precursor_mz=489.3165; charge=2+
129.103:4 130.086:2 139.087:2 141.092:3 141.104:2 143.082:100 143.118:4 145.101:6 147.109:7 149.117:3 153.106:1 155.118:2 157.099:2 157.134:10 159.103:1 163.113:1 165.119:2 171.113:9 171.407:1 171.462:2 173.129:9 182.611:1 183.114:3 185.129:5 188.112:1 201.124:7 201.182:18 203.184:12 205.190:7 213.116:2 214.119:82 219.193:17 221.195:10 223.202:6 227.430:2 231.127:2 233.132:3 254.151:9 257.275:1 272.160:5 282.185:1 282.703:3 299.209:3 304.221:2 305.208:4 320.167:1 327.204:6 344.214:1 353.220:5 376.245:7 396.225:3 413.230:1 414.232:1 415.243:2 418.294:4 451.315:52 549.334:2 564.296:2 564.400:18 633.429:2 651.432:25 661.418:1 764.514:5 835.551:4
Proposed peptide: AAAVTLK[iTRAQ8plex]
Probability: 70%
Precursor neutral mass: 976.618 Da
Peak assignments:
129.103 4 n/a
130.086 2 n/a
139.087 2 n/a
141.092 3 n/a
141.104 2 n/a
143.082 100 b2
143.118 4 AV-CO internal
145.101 6 n/a
147.109 7 n/a
149.117 3 n/a
153.106 1 n/a
155.118 2 n/a
157.099 2 n/a
157.134 10 n/a
159.103 1 n/a
163.113 1 n/a
165.119 2 n/a
171.113 9 AV internal
171.407 1 n/a
171.462 2 n/a
173.129 9 VT-CO internal
182.611 1 n/a
183.114 3 VT-H2O internal
185.129 5 n/a
188.112 1 n/a
201.124 7 VT internal
201.182 18 n/a
203.184 12 n/a
205.190 7 n/a
213.116 2 n/a
214.119 82 b3
219.193 17 n/a
221.195 10 n/a
223.202 6 n/a
227.430 2 n/a
231.127 2 n/a
233.132 3 n/a
254.151 9 AVT-H2O internal
257.275 1 n/a
272.160 5 AVT internal
282.185 1 n/a
282.703 3 n/a
299.209 3 n/a
304.221 2 n/a
305.208 4 tag ion
320.167 1 n/a
327.204 6 n/a
344.214 1 n/a
353.220 5 n/a
376.245 7 n/a
396.225 3 b5-H2O
413.230 1 n/a
414.232 1 b5
415.243 2 n/a
418.294 4 n/a
451.315 52 y1
549.334 2 n/a
564.296 2 n/a
564.400 18 y2
633.429 2 n/a
651.432 25 n/a
661.418 1 n/a
764.514 5 y4
835.551 4 y5

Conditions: The sample analysed here came from Capra hircus. The sample: strain: Anhui white goat; material: ovary; itraq mix: prepubertal and pubertal ovaries. Protein digestion was performed with trypsin. Instrument for these spectra: Q Exactive HF.